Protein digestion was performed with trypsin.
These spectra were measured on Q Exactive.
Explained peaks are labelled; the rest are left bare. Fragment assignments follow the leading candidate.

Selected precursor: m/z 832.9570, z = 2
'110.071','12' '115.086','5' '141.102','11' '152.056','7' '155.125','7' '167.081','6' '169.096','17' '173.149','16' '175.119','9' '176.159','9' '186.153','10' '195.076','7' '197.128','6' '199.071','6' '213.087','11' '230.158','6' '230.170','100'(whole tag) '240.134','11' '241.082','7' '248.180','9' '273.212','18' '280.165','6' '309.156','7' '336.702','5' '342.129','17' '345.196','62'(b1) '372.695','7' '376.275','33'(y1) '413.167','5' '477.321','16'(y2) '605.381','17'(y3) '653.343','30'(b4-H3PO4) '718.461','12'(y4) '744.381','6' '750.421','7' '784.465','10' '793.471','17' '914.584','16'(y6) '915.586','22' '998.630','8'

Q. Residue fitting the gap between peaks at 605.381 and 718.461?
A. Delta = 113.080; match: leucine or isoleucine (L/I) (residue mass 113.084).

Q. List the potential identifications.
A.
- (+229.16)-DPQT(+79.97)PVLQTK(+229.16), probability 0.99

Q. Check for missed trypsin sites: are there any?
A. No, none.

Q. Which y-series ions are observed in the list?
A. y1, y2, y3, y4 and y6.

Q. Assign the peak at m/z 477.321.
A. m/z: 477.321 | Ion: y2 | Description: the last 2 residues (TK), charge 1+

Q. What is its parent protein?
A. Targeting protein for Xklp2 (TPX2, Q9ULW0), residues 366 to 375.